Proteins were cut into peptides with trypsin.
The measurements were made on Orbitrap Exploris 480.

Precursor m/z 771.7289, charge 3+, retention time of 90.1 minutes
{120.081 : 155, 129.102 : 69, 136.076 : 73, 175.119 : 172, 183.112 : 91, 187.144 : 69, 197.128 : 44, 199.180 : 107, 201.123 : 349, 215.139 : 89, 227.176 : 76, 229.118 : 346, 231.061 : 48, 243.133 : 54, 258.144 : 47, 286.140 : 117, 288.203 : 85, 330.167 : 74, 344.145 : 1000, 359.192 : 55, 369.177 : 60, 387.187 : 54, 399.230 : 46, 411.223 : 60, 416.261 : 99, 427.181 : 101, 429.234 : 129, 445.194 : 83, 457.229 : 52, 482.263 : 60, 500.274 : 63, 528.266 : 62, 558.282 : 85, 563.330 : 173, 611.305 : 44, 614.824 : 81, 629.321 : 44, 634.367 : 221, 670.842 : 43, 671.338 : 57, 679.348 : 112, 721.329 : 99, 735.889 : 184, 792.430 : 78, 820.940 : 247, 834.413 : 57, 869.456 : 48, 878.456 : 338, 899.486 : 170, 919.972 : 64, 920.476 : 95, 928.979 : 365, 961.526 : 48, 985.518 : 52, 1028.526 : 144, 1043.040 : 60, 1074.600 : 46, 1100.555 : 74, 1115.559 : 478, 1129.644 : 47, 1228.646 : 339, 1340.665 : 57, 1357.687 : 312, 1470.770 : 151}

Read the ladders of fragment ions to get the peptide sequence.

Taking the precursor at m/z 771.7289 with its charge of 3+, we get a neutral mass of 2312.165 Da.

Series: y; read from: C-terminus; start: water plus a proton (19.018):
y1 175.119: +156.101 = R
y2 288.203: +113.084 = L/I
y3 416.261: +128.058 = Q
y4 563.330: +147.069 = F
y5 634.367: +71.037 = A
y7 899.486: +265.119 = a gap (could be H + Q, in either order)
y8 1028.526: +129.040 = E
y9 1115.559: +87.033 = S
y10 1228.646: +113.087 = L/I
y11 1357.687: +129.041 = E
y12 1470.770: +113.083 = L/I
Taking the last y ion from MH+ leaves 842.40 = residues left unassigned

The b series is read from the N-terminus and starts from a proton (1.007):
b2 229.118: +228.111 = a gap (could be D + L/I, or E + V, or M + P, in either order)
b3 344.145: +115.027 = D
b4 457.229: +113.084 = L/I
b5 558.282: +101.053 = T

Across the two ladders, b 558.282 to the complement of y 1470.770: 285.13 = a gap (could be E + R, in either order)

So far the sequence reads [228.111 Da]DLT[285.13 Da]LELSE[265.119 Da]AFQLR, with masses in place of the unread parts. Any L could be I.

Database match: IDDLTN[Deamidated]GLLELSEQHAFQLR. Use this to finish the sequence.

228.111 = ID (calculated 228.111)
285.13 = N[Deamidated]GL (calculated 285.132)
265.119 = QH (calculated 265.117)
Total: 2312.165 Da calculated, 2312.165 Da from the precursor.

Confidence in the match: 99%
Assigned peaks: immonium F 120.081, y1 175.119, int(LT-CO) 187.144, int(LT-H2O) 197.128, int(LL-CO) 199.180, a2 201.123, int(LT) 215.139, int(LL) 227.176, b2 229.118, int(DD) 231.061, int(LE) 243.133, int(N[Deamidated]GL) 286.140, y2 288.203, int(DLT) 330.167, b3 344.145, int(LTN[Deamidated]G) 387.187, y3-NH3 399.230, y3 416.261, a4 429.234, int(DDLT) 445.194, b4 457.229, b5 558.282, y4 563.330, y10^2+ 614.824, y5 634.367, y11^2+ 679.348, y12^2+ 735.889, y13^2+ 792.430, y14^2+ 820.940, y15-H2O^2+ 869.456, y15^2+ 878.456, y7 899.486, y16-H2O^2+ 919.972, y16-H2O^2+ isotope 920.476, y16^2+ 928.979, y17^2+ 985.518, y8 1028.526, y18^2+ 1043.040, y19^2+ 1100.555, y9 1115.559, y10 1228.646, y11-NH3 1340.665, y11 1357.687, y12 1470.770